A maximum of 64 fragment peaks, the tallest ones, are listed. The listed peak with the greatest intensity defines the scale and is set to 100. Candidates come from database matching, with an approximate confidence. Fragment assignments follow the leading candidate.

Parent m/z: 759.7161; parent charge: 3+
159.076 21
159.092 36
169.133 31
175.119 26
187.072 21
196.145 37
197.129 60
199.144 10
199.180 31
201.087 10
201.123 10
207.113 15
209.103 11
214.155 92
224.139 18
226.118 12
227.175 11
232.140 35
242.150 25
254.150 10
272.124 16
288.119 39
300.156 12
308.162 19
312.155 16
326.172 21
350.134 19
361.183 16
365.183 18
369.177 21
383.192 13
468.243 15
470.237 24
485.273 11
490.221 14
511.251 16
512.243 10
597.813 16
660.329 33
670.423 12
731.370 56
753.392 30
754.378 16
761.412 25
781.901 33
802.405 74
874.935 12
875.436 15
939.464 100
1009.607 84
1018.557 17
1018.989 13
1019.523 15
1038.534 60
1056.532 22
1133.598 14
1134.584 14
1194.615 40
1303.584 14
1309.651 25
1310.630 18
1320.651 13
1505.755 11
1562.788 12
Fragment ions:
mz,ion
175.119,y1
232.140,y2
361.183,y3
490.221,y4
660.329,y6
731.370,y7
802.405,y8
939.464,y9
470.237,y9(2+)
1038.534,y10
1194.615,y12
597.813,y12(2+)
1309.651,y13
1505.755,y15
753.392,y15(2+)
1562.788,y16
781.901,y16(2+)
874.935,y17(2+)
242.150,b2
224.139,b2-H2O
326.172,b3-NH3
383.192,b4-NH3
511.251,b5-H2O
1320.651,b13-H2O
214.155,a2
159.076,TG internal
169.133,PV-CO internal
187.072,GE internal
197.129,PV internal
199.144,VV internal
209.103,HA internal
254.150,GPV internal
272.124,VN[Deamidated]G internal
288.119,TGE internal
300.156,GIE internal
312.155,PVN[Deamidated] internal
369.177,GPVN[Deamidated] internal
468.243,PVN[Deamidated]GV internal
159.092,Imm-W
875.436,y17(2+) iso1
Top candidate: QITGEWGPVN[Deamidated]GVVHAAGIEEGR
P(correct): 99%
Next best: none
Explained intensity: 71%; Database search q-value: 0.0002; Precursor neutral mass: 2276.126 Da

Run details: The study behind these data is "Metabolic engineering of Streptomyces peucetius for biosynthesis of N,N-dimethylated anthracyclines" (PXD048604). Organism: Streptomyces peucetius subsp. caesius. Digestion of the proteins employed trypsin. Fragmentation was carried out by HCD, with Q Exactive HF as the instrument.